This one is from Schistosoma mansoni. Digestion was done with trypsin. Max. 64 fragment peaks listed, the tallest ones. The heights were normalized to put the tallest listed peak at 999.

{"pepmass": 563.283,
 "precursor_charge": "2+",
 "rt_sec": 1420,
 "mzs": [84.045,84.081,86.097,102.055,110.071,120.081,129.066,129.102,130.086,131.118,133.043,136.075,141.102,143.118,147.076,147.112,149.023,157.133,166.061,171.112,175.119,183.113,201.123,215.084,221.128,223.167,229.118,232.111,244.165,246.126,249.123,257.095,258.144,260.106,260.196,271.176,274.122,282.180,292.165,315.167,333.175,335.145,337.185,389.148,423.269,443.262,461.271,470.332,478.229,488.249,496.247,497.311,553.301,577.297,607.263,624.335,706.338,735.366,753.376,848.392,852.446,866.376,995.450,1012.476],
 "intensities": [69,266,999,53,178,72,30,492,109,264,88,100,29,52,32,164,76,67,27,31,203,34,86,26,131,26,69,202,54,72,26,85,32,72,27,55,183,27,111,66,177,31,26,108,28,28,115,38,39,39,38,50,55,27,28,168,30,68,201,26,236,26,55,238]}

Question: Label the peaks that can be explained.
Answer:
147.11: y1
333.18: y3
461.27: y4
624.34: y5
753.38: y6
852.45: y7
1012.48: y8
274.12: b2
129.10: y1-H2O
130.09: y1-NH3
258.14: y2-H2O
315.17: y3-H2O
443.26: y4-H2O
735.37: y6-H2O
995.45: y8-NH3
246.13: a2
201.12: internal VE-CO
229.12: internal VE
232.11: internal C(cam)V-CO
260.11: internal C(cam)V
292.17: internal YK
389.15: internal C(cam)VE
478.23: internal EYKG
84.05: E-H2O immonium
84.08: K-NH3 immonium
86.10: L/I immonium
102.06: E immonium
133.04: C(cam) immonium
136.08: Y immonium

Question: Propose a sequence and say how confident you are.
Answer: IC(cam)VEYKGEK [99%]